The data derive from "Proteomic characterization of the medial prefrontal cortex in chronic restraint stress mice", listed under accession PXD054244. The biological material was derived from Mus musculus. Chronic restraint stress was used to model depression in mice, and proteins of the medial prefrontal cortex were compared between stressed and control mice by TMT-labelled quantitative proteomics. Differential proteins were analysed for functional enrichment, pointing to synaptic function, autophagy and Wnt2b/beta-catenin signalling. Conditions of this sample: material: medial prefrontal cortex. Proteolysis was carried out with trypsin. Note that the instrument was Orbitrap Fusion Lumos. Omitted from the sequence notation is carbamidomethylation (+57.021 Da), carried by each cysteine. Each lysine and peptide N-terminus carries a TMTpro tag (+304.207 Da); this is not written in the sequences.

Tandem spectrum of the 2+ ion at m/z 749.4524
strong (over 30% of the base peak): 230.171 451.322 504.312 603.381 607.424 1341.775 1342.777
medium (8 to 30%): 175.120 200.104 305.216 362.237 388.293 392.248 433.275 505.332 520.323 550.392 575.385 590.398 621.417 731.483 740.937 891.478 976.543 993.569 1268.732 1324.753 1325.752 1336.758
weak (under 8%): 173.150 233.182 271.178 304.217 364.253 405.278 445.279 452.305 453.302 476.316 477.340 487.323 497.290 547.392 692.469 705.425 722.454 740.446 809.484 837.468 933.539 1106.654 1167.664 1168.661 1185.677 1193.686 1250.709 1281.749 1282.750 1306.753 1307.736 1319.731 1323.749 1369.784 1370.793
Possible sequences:
- SLPSSDKR: secure
PTMs: only the fixed ones
Formula: C52[13C]14H114N14[15N]4O20
Share of listed intensity explained: 29%
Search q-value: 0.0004
From protein: Electrogenic sodium bicarbonate cotransporter 1 (Slc4a4, O88343)
Stretches of unproven order: P3-S4
Assigned peaks: y2 (607.424), b1 (392.248), y6 (993.569), intact tag (305.216), b6 (891.478), b2 (505.332), y1 (175.120), y2-NH3 (590.398), y6-NH3 (976.543), prec-NH3++ (740.937), y7 (1106.654), a2 (477.340), prec-H2O++ (740.446), b2-H2O (487.323), y3-NH3 (705.425), y6++ (497.290), y4 (809.484), a1 (364.253), y3 (722.454), b7-NH3 (1306.753)